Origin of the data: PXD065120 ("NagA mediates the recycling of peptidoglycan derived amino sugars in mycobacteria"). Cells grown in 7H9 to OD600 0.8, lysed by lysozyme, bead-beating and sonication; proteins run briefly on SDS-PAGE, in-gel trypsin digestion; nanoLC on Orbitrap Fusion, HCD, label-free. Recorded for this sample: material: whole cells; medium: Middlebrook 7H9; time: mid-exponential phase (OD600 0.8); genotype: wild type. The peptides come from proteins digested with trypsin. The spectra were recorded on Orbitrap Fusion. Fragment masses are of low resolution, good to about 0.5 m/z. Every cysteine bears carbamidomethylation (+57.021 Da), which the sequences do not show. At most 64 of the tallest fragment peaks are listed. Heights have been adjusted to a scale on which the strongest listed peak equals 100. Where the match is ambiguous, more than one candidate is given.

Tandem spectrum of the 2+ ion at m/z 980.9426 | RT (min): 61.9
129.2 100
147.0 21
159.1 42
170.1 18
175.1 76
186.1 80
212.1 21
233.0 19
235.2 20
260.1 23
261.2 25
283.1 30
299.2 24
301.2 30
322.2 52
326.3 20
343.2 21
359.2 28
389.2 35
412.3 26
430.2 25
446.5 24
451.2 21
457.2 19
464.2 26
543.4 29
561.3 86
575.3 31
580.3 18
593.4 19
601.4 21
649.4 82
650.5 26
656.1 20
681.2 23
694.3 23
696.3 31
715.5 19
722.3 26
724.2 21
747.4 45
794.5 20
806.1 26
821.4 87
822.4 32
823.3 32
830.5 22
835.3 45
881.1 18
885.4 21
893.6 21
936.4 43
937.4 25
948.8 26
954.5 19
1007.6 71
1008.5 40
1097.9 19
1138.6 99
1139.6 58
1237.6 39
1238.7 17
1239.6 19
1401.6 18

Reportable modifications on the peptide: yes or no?
No modification to report.

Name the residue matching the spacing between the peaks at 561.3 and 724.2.
Taking the difference yields 162.9, in agreement with tyrosine (Y), residue mass 163.1.

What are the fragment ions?
175.1	y1
322.2	y2
451.2	y3
649.4	y5
821.4	y7
936.4	y8
1007.6	y9
1138.6	y10
1237.6	y11
261.2	b2
561.3	b5
724.2	b6
954.5	b8
233.0	a2
696.3	a6
650.5	y5 isotope
822.4	y7 isotope
1008.5	y9 isotope
1139.6	y10 isotope
1238.7	y11 isotope

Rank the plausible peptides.
MEGKDYVMADGDVVEFR (almost certain)

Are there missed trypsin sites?
1 left uncut: after K4.